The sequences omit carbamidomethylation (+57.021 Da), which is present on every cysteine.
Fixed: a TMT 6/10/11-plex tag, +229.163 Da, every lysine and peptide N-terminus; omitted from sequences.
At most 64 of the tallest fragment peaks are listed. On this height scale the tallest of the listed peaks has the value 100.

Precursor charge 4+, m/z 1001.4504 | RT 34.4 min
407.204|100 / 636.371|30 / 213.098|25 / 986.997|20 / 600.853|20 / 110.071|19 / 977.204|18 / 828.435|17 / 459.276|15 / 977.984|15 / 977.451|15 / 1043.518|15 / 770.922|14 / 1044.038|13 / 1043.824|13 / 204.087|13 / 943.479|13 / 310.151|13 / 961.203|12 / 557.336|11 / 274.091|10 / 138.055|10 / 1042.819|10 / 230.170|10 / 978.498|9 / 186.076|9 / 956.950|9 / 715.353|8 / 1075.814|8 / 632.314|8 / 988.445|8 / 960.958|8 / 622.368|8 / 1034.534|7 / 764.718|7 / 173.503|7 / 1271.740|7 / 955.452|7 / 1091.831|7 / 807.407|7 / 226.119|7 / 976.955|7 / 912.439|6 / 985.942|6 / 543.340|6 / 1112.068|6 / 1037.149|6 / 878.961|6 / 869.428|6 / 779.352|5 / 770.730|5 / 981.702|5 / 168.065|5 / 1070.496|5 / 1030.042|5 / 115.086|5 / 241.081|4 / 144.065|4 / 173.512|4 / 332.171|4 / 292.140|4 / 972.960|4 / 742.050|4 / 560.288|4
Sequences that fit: {"GSGEKPVSAPGDDTESLHS(+79.97)QGEEEFDM(+15.99)PQPPHG": "80%", "GSGEKPVSAPGDDTES(+79.97)LHSQGEEEFDM(+15.99)PQPPHG": "15%"}
Protein match: TP53-binding protein 1 (TP53BP1, Q12888) | Taxon: Homo sapiens
Ions assigned, assuming the first: 110.071 = H immonium, 213.098 = y2, 226.119 = int. PQ, 230.170 = whole tag, 292.140 = y3-H2O, 310.151 = y3, 332.171 = int. PPH, 407.204 = y4, 459.276 = b5++, 557.336 = b7++, 560.288 = b4, 600.853 = b8++, 632.314 = y6, 636.371 = b9++, 715.353 = y7-CH4SO, 770.922 = b12++, 779.352 = y7, 828.435 = b13++, 878.961 = b14++, 943.479 = b15++, 976.955 = prec-H3PO4++++, 977.204 = prec-H3PO4++++ M+1, 977.451 = y9-CH4SO, 977.984 = b16-H2O++, 986.997 = b16++, 1034.534 = b17-H2O++, 1112.068 = b18++, 1271.740 = b9

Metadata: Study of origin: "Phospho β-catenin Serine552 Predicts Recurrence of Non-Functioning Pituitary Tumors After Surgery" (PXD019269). The material is from Homo sapiens. Conditions of this sample: material: pituitary tumour tissue; clinical group: non-functioning pituitary tumour; extract: TiO2 phosphopeptide enrichment; tmt channels: non-invasive/non-recurrent (126), invasive (127, 129), recurrent (130); fraction: bRPLC fraction 8. Cleavage enzyme: trypsin. Mass spectrometer: LTQ Orbitrap. Fragmentation method: HCD.